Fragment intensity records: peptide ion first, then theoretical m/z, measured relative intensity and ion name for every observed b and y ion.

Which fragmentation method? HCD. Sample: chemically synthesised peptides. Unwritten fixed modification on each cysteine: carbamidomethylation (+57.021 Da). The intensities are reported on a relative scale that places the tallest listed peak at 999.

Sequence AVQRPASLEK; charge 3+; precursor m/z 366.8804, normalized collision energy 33
147.113 999 y(1)
171.113 243 b(2)
276.155 247 y(2)
322.684 43 y(6)++
389.239 57 y(3)
400.735 83 y(7)++
455.272 30 b(4)
464.764 566 y(8)++
476.271 131 y(4)
514.298 131 y(9)++
547.309 42 y(5)
623.362 49 b(6)
644.361 217 y(6)
710.394 42 b(7)

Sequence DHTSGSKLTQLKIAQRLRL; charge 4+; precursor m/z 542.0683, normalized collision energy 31
132.102 22 y(1)
229.154 18 y(5)+++
253.093 574 b(2)
354.141 91 b(3)
357.164 14 b(7)++
413.706 28 b(8)++
435.288 21 y(7)++
447.289 110 y(11)+++
464.230 15 b(9)++
484.984 75 y(12)+++
499.335 141 y(8)++
527.682 17 y(13)+++
555.877 167 y(9)++
556.693 13 y(14)+++
575.700 121 y(15)+++
585.226 38 b(6)
604.711 461 y(16)+++
619.906 217 y(10)++
638.393 999 y(17)+++
670.430 462 y(11)++
713.321 47 b(7)
726.972 179 y(12)++
791.020 28 y(13)++
834.536 22 y(14)++
863.047 38 y(15)++
906.562 12 y(16)++

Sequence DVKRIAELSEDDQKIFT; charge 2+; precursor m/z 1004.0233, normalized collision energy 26
267.134 10 y(2)
499.299 14 b(4)
508.313 35 y(4)
612.383 11 b(5)
628.828 7 b(11)++
636.372 77 y(5)
683.420 22 b(6)
686.341 36 b(12)++
750.370 66 b(13)++
751.398 36 y(6)
812.462 45 b(7)
814.418 539 b(14)++
832.928 5 y(14)++
866.425 15 y(7)
870.960 999 b(15)++
896.976 13 y(15)++
925.547 64 b(8)
944.494 699 b(16)++
946.510 67 y(16)++
1012.579 20 b(9)
1082.500 20 y(9)
1141.621 28 b(10)
1195.584 12 y(10)
1256.648 40 b(11)
1324.627 6 y(11)
1371.675 50 b(12)
1499.734 8 b(13)

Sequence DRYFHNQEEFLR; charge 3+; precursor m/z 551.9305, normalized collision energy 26
175.119 269 y(1)
272.135 44 b(2)
288.203 78 y(2)
360.167 811 b(5)++
411.211 46 y(6)++
417.188 999 b(6)++
435.199 64 b(3)
435.271 286 y(3)
468.233 212 y(7)++
481.217 733 b(7)++
536.762 243 y(8)++
545.739 460 b(8)++
564.314 582 y(4)
582.267 523 b(4)
610.260 327 b(9)++
683.794 186 b(10)++
691.828 80 y(10)++
693.357 810 y(5)
719.326 577 b(5)
740.336 55 b(11)++
821.415 439 y(6)
833.369 93 b(6)
935.458 377 y(7)

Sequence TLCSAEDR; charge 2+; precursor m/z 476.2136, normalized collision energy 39
175.119 845 y(1)
215.139 187 b(2)
290.146 320 y(2)
419.188 97 y(3)
490.226 245 y(4)
577.258 560 y(5)
737.288 999 y(6)

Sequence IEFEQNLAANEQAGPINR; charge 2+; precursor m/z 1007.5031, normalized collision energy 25
175.119 107 y(1)
243.134 132 b(2)
289.162 232 y(2)
390.202 69 b(3)
499.299 276 y(4)
519.245 98 b(4)
556.320 579 y(5)
627.357 322 y(6)
647.304 70 b(5)
748.384 44 y(14)++
755.416 225 y(7)
761.346 200 b(6)
812.906 21 y(15)++
874.430 290 b(7)
884.458 182 y(8)
886.440 156 y(16)++
945.468 145 b(8)
998.501 689 y(9)
1016.505 143 b(9)
1069.538 832 y(10)
1130.548 55 b(10)
1140.576 999 y(11)
1253.660 273 y(12)
1259.590 78 b(11)
1367.703 336 y(13)
1387.649 56 b(12)
1458.686 101 b(13)
1495.761 118 y(14)
1515.707 46 b(14)
1624.804 23 y(15)

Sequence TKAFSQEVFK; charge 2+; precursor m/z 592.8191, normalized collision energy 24
147.113 74 y(1)
230.150 568 b(2)
294.181 104 y(2)
301.187 160 b(3)
393.250 43 y(3)
396.698 2 b(7)++
446.232 5 b(8)++
448.255 68 b(4)
519.766 2 b(9)++
522.292 26 y(4)
535.287 14 b(5)
542.295 186 y(9)++
650.351 35 y(5)
663.346 10 b(6)
737.383 180 y(6)
792.389 27 b(7)
884.451 315 y(7)
891.457 67 b(8)
955.488 999 y(8)
1038.526 48 b(9)
1083.583 3 y(9)

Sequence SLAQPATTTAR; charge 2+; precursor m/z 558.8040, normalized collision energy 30
175.119 17 y(1)
201.123 290 b(2)
246.156 5 y(2)
272.160 120 b(3)
310.672 3 y(6)++
347.204 11 y(3)
359.198 126 y(7)++
400.219 42 b(4)
448.251 31 y(4)
549.299 47 y(5)
620.336 46 y(6)
717.389 999 y(7)
845.448 90 y(8)
916.485 120 y(9)

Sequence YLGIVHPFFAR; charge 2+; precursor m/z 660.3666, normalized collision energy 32
175.119 62 y(1)
246.156 20 y(2)
277.155 220 b(2)
319.176 26 y(5)++
334.176 455 b(3)
387.706 202 y(6)++
393.224 29 y(3)
437.240 66 y(7)++
447.260 109 b(4)
493.782 44 y(8)++
522.293 366 y(9)++
540.293 40 y(4)
546.329 38 b(5)
578.835 196 y(10)++
637.346 999 y(5)
683.388 110 b(6)
774.405 669 y(6)
780.440 4 b(7)
873.473 534 y(7)
927.509 4 b(8)
986.557 49 y(8)
1043.578 518 y(9)
1074.577 5 b(9)
1145.614 9 b(10)
1156.663 30 y(10)

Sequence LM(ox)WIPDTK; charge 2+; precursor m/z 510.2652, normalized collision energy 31
147.113 61 y(1)
248.160 504 y(2)
261.127 234 b(2)
363.187 40 y(3)
447.206 227 b(3)
453.723 50 y(7)++
460.240 999 y(4)
560.290 25 b(4)
573.324 141 y(5)
759.404 336 y(6)
906.439 60 y(7)

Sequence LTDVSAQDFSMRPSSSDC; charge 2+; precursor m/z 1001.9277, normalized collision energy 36
179.048 329 y(1)
215.139 463 b(2)
330.166 905 b(3)
652.224 437 y(6)
808.325 175 y(7)
939.366 221 y(8)
1026.398 644 y(9)
1173.466 999 y(10)
1288.493 833 y(11)
1416.552 390 y(12)
1487.589 436 y(13)
1574.621 687 y(14)
1673.689 164 y(15)

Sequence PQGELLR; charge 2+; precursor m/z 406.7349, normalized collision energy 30
175.119 216 y(1)
226.119 244 b(2)
283.140 29 b(3)
288.203 82 y(2)
358.208 66 y(6)++
401.287 113 y(3)
412.183 25 b(4)
530.330 45 y(4)
587.351 999 y(5)
715.410 802 y(6)